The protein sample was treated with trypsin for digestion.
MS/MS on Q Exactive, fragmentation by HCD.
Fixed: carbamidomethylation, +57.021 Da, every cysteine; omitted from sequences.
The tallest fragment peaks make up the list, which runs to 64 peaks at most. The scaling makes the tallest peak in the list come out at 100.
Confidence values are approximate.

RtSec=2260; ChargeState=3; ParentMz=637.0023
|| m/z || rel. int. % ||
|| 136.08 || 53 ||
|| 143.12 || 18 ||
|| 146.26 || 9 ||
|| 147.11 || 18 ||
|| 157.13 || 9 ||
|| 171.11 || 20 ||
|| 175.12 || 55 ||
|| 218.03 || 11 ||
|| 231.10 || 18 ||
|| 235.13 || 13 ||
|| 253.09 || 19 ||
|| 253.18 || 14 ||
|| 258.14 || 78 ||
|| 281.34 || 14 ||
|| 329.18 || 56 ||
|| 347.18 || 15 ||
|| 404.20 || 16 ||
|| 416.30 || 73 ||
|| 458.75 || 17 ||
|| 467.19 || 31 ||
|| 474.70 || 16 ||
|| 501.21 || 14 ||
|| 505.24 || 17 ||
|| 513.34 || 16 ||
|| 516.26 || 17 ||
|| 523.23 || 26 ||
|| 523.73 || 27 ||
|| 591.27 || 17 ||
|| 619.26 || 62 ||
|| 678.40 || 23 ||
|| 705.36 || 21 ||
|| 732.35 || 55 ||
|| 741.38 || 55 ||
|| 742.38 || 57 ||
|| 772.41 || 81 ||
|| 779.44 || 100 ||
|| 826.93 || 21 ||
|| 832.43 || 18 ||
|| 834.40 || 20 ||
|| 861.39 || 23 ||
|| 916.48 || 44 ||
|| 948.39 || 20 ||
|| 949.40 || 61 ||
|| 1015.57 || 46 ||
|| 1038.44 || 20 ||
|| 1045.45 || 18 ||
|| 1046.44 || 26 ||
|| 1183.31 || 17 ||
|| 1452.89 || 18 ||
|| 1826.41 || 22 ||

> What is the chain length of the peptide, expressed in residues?
Length: 17 residues.

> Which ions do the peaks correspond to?
y1 = 175.12, y3 = 416.30, y5 = 678.40, y6 = 779.44, y7²⁺ = 458.75, y8 = 1015.57, y12²⁺ = 741.38, b3 = 258.14, b4 = 329.18, int VHDD = 467.19, int HTFD = 501.21

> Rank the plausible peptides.
SGIAVHDDVVHTFDKIR
How sure: 99%
Next best: n/a

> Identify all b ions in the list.
b3 and b4.

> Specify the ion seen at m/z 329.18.
m/z 329.18 = b4; the first 4 residues (SGIA), charge 1+.

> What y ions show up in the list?
y1, y3, y5, y6, y7, y8 and y12.